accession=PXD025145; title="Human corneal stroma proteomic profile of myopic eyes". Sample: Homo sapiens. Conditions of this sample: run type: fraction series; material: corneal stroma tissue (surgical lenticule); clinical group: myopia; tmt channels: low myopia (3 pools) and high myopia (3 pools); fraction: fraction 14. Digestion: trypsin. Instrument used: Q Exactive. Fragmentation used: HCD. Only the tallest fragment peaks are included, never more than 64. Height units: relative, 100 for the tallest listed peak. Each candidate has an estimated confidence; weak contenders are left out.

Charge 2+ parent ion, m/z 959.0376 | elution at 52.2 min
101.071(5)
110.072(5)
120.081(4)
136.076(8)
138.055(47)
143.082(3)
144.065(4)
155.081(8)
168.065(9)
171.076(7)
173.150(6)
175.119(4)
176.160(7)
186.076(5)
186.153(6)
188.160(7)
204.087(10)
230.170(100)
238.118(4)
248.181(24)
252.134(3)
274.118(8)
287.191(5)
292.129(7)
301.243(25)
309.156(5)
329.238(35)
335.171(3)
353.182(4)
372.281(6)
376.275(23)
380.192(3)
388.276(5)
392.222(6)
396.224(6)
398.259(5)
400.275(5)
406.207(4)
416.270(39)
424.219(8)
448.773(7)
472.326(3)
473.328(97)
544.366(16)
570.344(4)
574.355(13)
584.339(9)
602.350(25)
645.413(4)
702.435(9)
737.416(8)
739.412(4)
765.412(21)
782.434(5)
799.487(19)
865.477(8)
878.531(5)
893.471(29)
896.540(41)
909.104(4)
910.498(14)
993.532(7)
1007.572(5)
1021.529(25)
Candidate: (+229.16)-VSWYQQPPGTAPK(+229.16)
Assignment confidence: secure
Molecular formula: C84[13C]8H139N19[15N]2O23
Theoretical neutral mass: 1916.0562 Da
Error: +2.3 ppm
Intensity explained: 74%
Cleavages seen: 12 of 12
Organism: Homo sapiens
Residues the ladder does not order: none
Identified fragments:
- 101.071: immonium Q
- 136.076: immonium Y
- 155.081: int PG
- 230.170: whole tag
- 252.134: int PPG
- 274.118: int SW
- 292.129: int YQ
- 301.243: a1
- 329.238: b1
- 353.182: int PPGT
- 376.275: y1
- 380.192: int QPPG
- 388.276: a2
- 398.259: b2-H2O
- 416.270: b2
- 424.219: int PPGTA
- 448.773: y7 2+
- 473.328: y2
- 544.366: y3
- 574.355: a3
- 584.339: b3-H2O
- 602.350: b3
- 645.413: y4
- 702.435: y5
- 737.416: a4
- 765.412: b4
- 799.487: y6
- 865.477: a5
- 878.531: y7-H2O
- 893.471: b5
- 896.540: y7
- 993.532: a6
- 1007.572: y8-NH3
- 1021.529: b6